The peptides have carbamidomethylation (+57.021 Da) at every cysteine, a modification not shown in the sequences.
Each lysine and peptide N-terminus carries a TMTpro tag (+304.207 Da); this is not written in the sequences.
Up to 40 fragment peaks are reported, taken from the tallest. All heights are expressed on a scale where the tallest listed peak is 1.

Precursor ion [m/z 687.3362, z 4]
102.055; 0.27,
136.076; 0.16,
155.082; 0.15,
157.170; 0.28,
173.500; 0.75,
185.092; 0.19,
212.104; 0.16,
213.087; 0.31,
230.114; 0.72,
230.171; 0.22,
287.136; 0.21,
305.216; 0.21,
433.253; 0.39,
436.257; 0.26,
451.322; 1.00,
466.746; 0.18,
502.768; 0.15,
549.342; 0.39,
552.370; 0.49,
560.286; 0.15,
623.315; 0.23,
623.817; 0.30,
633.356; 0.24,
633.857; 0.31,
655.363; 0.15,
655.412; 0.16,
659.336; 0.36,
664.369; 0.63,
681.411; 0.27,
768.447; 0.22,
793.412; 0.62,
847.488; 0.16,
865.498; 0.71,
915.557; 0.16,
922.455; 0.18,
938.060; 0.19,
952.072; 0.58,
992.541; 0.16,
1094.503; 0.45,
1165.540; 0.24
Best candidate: MLDEEGDAQTEETQPSETK (99%)
Modified residues: only the fixed ones
Chemical formula: C101[13C]14H186N24[15N]4O46S
Theoretical neutral mass: 2745.3148 Da
Mass error: +0.3 ppm
Bonds covered: 12 of 18
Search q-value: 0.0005
Source protein: Eukaryotic translation initiation factor 2 subunit 2 (Eif2s2, Q99L45)
Organism: Mus musculus
Neutral mass: 2745.316 Da
Order taken from the database: G6-D7, Q9-Q14
Fragment ions:
102.055; 0.27 Imm-E,
136.076; 0.16 unknown,
155.082; 0.15 unknown,
157.170; 0.28 unknown,
173.500; 0.75 unknown,
185.092; 0.19 internal PS,
212.104; 0.16 internal QT-H2O,
213.087; 0.31 unknown,
230.114; 0.72 internal QT,
230.171; 0.22 unknown,
287.136; 0.21 unknown,
305.216; 0.21 intact tag,
433.253; 0.39 y5^2,
436.257; 0.26 b1,
451.322; 1.00 y1,
466.746; 0.18 unknown,
502.768; 0.15 unknown,
549.342; 0.39 b2,
552.370; 0.49 y2,
560.286; 0.15 unknown,
623.315; 0.23 unknown,
623.817; 0.30 unknown,
633.356; 0.24 unknown,
633.857; 0.31 unknown,
655.363; 0.15 unknown,
655.412; 0.16 unknown,
659.336; 0.36 unknown,
664.369; 0.63 b3,
681.411; 0.27 y3,
768.447; 0.22 y4,
793.412; 0.62 b4,
847.488; 0.16 y5-H2O,
865.498; 0.71 y5,
915.557; 0.16 unknown,
922.455; 0.18 b5,
938.060; 0.19 unknown,
952.072; 0.58 unknown,
992.541; 0.16 unknown,
1094.503; 0.45 b7,
1165.540; 0.24 b8

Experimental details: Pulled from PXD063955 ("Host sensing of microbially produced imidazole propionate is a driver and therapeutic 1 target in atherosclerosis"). Material from Mus musculus was analysed. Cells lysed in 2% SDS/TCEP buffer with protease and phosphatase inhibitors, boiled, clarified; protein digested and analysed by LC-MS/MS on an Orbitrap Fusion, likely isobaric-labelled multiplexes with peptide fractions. Peptides were produced with trypsin as the protease. Measured on Orbitrap Fusion (HCD).